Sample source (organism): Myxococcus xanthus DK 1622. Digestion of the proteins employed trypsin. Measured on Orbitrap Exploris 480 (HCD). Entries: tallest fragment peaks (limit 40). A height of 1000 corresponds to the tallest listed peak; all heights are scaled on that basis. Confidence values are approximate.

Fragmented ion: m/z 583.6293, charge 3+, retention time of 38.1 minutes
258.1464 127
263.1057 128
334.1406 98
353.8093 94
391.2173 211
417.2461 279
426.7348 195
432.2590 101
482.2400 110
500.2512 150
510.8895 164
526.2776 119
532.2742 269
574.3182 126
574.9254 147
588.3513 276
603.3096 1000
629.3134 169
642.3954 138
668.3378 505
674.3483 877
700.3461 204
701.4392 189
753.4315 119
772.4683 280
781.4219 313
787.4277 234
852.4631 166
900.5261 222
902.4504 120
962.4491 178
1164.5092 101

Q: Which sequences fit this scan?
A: {"SAVELEAFDLAADLER": "almost certain"}

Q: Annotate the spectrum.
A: y(5) = 603.3096 | y(6) = 674.3483 | y(3) = 417.2461 | y(4) = 532.2742 | y(7) = 787.4277 | b(7) = 700.3461 | b(9) = 962.4491 | b(6) = 629.3134 | b(3) = 258.1464 | y(8) = 902.4504 | int AFD = 334.1406